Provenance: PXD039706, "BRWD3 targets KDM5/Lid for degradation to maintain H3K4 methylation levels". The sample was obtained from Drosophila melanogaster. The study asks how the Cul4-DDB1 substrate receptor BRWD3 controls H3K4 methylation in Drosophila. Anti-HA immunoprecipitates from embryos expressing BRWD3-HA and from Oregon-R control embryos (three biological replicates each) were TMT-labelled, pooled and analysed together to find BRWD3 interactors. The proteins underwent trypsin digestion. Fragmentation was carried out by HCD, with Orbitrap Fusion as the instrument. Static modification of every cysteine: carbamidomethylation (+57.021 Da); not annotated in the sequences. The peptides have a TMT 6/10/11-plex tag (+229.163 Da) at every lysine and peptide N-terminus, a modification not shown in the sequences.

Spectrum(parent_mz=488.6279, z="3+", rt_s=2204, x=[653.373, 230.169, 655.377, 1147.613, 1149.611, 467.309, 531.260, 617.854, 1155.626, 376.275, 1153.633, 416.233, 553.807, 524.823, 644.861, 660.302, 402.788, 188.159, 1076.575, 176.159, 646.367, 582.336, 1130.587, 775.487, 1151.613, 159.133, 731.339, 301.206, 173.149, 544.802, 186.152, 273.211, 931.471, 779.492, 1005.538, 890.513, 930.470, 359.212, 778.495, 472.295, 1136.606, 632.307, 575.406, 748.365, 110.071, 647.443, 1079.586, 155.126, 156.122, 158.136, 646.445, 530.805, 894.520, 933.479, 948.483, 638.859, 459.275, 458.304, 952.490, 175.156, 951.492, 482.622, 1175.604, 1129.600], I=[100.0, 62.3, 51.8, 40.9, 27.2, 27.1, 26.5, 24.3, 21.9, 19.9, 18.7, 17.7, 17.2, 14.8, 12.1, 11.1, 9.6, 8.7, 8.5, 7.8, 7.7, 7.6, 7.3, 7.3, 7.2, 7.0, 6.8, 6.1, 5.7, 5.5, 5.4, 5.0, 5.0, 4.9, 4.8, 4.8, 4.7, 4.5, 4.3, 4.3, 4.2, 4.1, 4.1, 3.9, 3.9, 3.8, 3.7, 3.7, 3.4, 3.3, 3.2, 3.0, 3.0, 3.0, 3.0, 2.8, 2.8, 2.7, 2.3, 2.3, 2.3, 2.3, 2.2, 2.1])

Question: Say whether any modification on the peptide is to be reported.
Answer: Modifications to report: none.

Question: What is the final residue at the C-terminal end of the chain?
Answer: K (lysine).

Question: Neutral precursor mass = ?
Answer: By the relation M = (m/z − 1.00728) × 3, M is 1462.862 Da.

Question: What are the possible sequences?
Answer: {"ADDEAKK": "almost certain, 99%"}

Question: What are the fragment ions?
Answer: whole tag 230.169; y4²⁺ 467.309; b3 531.260; y1 376.275; b2 416.233; y5²⁺ 524.823; b4 660.302; y3²⁺ 402.788; y6²⁺ 582.336; b5 731.339; b1 301.206; b6²⁺ 544.802; a1 273.211; a4 632.307; y4-H2O²⁺ 458.304; p-H2O³⁺ 482.622

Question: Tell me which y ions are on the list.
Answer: y1, y3, y4, y5 and y6.